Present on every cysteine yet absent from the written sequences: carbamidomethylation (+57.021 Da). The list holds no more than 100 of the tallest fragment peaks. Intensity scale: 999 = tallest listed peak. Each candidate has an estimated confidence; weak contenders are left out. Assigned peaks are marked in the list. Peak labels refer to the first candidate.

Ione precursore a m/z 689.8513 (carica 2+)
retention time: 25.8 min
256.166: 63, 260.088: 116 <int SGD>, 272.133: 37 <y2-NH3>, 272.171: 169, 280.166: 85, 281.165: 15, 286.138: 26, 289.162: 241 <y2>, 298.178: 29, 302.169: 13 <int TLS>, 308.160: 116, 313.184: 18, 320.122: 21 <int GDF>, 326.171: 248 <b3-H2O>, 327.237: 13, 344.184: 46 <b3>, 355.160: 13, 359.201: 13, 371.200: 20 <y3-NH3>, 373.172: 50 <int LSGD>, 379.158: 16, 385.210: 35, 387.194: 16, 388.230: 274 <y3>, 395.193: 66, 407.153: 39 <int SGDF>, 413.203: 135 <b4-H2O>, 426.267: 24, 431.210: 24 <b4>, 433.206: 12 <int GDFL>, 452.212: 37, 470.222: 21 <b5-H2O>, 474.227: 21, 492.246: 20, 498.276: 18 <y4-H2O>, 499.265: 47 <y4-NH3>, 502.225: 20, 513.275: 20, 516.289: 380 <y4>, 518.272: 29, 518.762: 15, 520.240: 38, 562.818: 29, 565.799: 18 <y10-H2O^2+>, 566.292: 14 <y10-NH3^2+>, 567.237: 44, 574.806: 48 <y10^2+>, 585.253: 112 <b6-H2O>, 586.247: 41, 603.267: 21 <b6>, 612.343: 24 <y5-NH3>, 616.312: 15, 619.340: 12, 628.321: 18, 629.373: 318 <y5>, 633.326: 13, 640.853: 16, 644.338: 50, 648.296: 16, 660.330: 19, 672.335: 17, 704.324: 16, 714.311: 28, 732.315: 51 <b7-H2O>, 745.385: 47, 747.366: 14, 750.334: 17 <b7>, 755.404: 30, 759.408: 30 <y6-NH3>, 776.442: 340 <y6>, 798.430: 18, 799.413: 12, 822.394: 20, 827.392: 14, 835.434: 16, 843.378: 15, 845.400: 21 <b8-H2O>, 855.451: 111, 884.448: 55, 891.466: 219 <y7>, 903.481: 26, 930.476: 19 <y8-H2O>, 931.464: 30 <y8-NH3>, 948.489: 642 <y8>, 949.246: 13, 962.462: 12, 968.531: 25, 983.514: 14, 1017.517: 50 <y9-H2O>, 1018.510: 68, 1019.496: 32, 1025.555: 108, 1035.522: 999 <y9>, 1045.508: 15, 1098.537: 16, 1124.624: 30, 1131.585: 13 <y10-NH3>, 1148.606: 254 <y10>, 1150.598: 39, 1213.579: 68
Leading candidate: ETLSGDFLQVNR 99%
Molecular formula: C59H95N17O21
Theoretical neutral mass: 1377.6888 Da
Bonds covered: 9 of 11
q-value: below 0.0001
Species: Myxococcus xanthus
Measured neutral mass: 1377.688 Da
Residues the ladder does not order: E1-T2, N11-R12

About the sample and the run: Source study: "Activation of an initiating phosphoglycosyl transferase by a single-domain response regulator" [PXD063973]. Organism(s): Myxococcus xanthus DK 1622. Experimental condition: strain: DK1622 background; material: cells. Enzymatic digestion was performed using trypsin. Fragmentation: HCD; instrument: Orbitrap Exploris 480.